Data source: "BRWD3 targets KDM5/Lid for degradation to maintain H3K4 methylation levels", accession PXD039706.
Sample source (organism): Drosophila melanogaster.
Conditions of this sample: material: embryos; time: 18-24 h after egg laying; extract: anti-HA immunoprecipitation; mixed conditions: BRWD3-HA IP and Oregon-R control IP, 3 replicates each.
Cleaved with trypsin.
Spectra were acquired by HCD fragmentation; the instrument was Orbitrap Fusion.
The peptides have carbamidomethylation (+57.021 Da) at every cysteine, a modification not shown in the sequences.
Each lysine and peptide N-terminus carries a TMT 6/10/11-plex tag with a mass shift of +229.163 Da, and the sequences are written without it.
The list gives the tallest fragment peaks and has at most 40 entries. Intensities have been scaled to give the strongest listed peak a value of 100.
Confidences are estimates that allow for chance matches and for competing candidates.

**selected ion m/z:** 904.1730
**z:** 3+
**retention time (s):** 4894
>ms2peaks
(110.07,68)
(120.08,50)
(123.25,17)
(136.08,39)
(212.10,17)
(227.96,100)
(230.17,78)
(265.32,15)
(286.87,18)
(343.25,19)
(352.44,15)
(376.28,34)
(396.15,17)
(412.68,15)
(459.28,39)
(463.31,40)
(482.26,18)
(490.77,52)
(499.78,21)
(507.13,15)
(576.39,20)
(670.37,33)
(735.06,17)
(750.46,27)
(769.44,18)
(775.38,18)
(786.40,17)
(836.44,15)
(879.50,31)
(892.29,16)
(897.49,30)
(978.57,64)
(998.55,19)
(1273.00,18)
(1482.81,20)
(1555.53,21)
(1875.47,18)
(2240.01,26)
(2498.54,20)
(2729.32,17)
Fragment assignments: 110.07 (H immonium), 230.17 (whole tag), 376.28 (y1+), 396.15 (int EEH), 459.28 (b3+), 463.31 (y2+), 576.39 (y3+), 670.37 (b5+), 750.46 (y5+), 769.44 (b6+), 879.50 (y6+), 897.49 (b7+), 978.57 (y7+), 998.55 (b8+), 1482.81 (b12+)
Sequence: SAAPNVQTIIEEHIVESSISK
Reliability: 0.99
Runners-up: n/a
Mods: only the fixed ones | Error: +0.6 ppm | Bonds covered: 12 of 20 | Source protein: Klaroid protein (koi, A0A0B4KEE4) | Residues: 46-66 | Measured neutral mass: 2709.497 Da | Residues whose order the peaks leave open: S1-A3, P4-N5, I9-E12, H13-I14